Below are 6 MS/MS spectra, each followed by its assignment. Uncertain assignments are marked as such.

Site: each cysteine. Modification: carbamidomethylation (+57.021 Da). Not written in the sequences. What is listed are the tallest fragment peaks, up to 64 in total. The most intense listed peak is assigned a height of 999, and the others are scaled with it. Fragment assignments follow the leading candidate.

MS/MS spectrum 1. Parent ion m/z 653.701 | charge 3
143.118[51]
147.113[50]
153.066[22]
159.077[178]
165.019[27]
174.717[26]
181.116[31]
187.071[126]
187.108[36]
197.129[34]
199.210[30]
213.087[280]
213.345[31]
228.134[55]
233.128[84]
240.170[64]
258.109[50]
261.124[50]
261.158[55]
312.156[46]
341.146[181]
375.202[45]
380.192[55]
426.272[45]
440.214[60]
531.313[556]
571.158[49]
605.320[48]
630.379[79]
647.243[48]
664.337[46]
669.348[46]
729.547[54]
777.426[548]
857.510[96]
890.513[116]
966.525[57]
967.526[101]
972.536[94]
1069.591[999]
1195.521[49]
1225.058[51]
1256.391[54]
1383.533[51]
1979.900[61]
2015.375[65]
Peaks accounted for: 147.113 -> y1 +K; 531.313 -> y5; 630.379 -> y6 +V; 857.510 -> y8 +VQ; 972.536 -> y9 +D; 1069.591 -> y10 +P; 380.192 -> b3 +EHL; 664.337 -> b6 +VQG; 777.426 -> b7 +L; 890.513 -> b8 +L; 187.108 -> int. SV; 197.129 -> int. VP; 213.087 -> int. PD; 228.134 -> int. VQ; 312.156 -> int. PDV; 440.214 -> int. PDVQ
Candidates:
* EHLVQGLLPDVQVPTSVK (confident)
PTMs: none
Monoisotopic mass: 1958.0837 Da
Cleavages seen: 9 of 17
Organism: Mus musculus
Measured neutral mass: 1958.081 Da

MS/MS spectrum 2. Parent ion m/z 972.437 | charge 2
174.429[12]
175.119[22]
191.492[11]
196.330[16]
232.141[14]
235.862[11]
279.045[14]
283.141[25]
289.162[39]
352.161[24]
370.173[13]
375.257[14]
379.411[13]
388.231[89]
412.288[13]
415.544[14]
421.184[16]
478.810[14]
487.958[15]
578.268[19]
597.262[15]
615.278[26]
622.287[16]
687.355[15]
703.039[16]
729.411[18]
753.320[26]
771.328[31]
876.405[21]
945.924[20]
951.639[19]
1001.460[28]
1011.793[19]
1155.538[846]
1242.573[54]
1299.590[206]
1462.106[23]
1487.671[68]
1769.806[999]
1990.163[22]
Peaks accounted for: 175.119 -> y1 +R; 232.141 -> y2 +G; 289.162 -> y3 +G; 388.231 -> y4 +V; 1001.460 -> y10; 1155.538 -> y12 +PG; 578.268 -> y12 2+; 1242.573 -> y13 +S; 1299.590 -> y14 +G; 1487.671 -> y16 +ST; 1769.806 -> y20; 615.278 -> y6-NH3; 876.405 -> y20-H2O 2+; 771.328 -> b10-H2O; 283.141 -> int. PGGA; 370.173 -> int. PGSQ
Candidates:
* SSPGGASTGSPGPGSQEDVGGR (probable)
PTMs: none
Monoisotopic mass: 1942.8617 Da
Cleavages seen: 10 of 21
Organism: Mus musculus
Measured neutral mass: 1942.859 Da

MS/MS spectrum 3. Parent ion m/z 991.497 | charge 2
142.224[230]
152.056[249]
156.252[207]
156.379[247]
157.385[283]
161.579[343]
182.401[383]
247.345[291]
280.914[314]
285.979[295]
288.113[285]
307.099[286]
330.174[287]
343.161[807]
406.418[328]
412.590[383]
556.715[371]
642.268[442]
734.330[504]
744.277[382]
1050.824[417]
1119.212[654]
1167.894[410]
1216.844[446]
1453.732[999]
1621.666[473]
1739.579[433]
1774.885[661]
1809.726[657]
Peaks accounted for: 1453.732 -> y13; 343.161 -> b4
Candidates:
* LGGDVSPTQIDVSQFGSFK (possible)
Measured neutral mass: 1980.979 Da

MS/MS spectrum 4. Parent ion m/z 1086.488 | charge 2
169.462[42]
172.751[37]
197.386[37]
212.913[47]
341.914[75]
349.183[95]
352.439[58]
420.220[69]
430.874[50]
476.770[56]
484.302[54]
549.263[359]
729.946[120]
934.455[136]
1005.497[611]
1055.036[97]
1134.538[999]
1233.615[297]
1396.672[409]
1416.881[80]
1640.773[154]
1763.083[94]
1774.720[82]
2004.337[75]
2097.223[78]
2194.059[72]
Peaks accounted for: 349.183 -> y3 +SSR; 420.220 -> y4 +A; 549.263 -> y5 +E; 934.455 -> y9; 1005.497 -> y10 +A; 1134.538 -> y11 +E; 1233.615 -> y12 +V; 1396.672 -> y13 +Y
Candidates:
* TTNTDNEYVEASNAIEASSR (probable)
PTMs: none
Monoisotopic mass: 2170.9614 Da
Cleavages seen: 8 of 19
Organism: Mus musculus
Measured neutral mass: 2170.961 Da

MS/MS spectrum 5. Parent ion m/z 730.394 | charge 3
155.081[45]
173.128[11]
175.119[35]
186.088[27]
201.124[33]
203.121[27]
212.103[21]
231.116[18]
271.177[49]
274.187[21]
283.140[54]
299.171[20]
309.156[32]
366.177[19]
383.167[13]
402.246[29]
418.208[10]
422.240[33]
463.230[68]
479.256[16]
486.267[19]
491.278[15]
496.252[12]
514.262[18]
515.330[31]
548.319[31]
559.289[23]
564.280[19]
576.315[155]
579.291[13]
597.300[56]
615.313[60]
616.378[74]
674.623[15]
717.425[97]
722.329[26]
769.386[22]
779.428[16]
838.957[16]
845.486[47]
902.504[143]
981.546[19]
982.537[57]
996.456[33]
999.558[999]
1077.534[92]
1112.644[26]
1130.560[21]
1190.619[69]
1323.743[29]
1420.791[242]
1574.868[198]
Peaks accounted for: 175.119 -> y1 +R; 274.187 -> y2 +V; 402.246 -> y3 +Q; 515.330 -> y4 +I; 616.378 -> y5 +T; 717.425 -> y6 +T; 845.486 -> y7 +Q; 902.504 -> y8 +G; 999.558 -> y9 +P; 1112.644 -> y10 +L; 1323.743 -> y12 +PN; 1420.791 -> y13 +P; 1574.868 -> y15 +PG; 186.088 -> b3 +AGG; 299.171 -> b4 +L; 514.262 -> b7 +SGA; 615.313 -> b8 +T; 769.386 -> b10 +PG; 1077.534 -> b13 +PPN; 1190.619 -> b14 +L; 981.546 -> y9-H2O; 982.537 -> y9-NH3; 491.278 -> y9-H2O 2+; 779.428 -> y15-NH3 2+; 496.252 -> b7-H2O; 597.300 -> b8-H2O; 271.177 -> a4; 486.267 -> a7; 155.081 -> int. PG; 173.128 -> int. LS-CO; 201.124 -> int. LS; 212.103 -> int. PN; 283.140 -> int. PGQ; 309.156 -> int. PPN; 366.177 -> int. GPPN; 422.240 -> int. PPNL; 463.230 -> int. PGPPN; 576.315 -> int. PGPPNL
Candidates:
* AGGLSGATPGPPNLPGQTTIQVR (confident)
PTMs: none
Monoisotopic mass: 2188.1600 Da
Cleavages seen: 16 of 22
Organism: Mus musculus
Measured neutral mass: 2188.160 Da

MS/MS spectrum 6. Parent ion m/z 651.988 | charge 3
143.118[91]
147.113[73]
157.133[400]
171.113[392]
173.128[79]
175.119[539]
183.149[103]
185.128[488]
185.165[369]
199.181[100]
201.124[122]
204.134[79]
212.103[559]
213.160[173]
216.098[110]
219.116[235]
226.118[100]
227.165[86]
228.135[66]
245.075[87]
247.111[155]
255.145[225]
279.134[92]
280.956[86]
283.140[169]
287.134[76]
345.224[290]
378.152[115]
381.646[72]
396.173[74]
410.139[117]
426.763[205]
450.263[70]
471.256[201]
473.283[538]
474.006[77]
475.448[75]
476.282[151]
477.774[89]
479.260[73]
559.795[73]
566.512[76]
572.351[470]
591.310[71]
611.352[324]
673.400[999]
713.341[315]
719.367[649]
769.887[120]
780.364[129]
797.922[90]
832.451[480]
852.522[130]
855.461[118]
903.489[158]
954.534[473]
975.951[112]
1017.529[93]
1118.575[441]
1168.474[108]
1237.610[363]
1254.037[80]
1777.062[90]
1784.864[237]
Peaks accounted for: 175.119 -> y1 +R; 345.224 -> y3 +GL; 473.283 -> y4 +Q; 572.351 -> y5 +V; 673.400 -> y6 +T; 212.103 -> b3 +GGP; 283.140 -> b4 +A; 479.260 -> b6 +PV; 1168.474 -> b13; 255.145 -> a4; 226.118 -> int. GPA; 228.135 -> int. GGL
Candidates:
* GGPAPVDEEDSGGLTVQGLR (probable)
PTMs: none
Monoisotopic mass: 1952.9439 Da
Cleavages seen: 9 of 19
Organism: Mus musculus
Measured neutral mass: 1952.942 Da

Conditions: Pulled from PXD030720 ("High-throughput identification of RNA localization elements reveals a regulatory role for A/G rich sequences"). Source organism: Mus musculus. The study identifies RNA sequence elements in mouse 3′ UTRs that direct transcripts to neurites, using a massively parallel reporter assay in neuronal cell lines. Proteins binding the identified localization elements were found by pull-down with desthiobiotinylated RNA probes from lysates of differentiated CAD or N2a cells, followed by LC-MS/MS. The peptides result from digestion with trypsin. Instrument: Q Exactive HF. Fragments with a clear isotope pattern were recalculated as singly charged ions.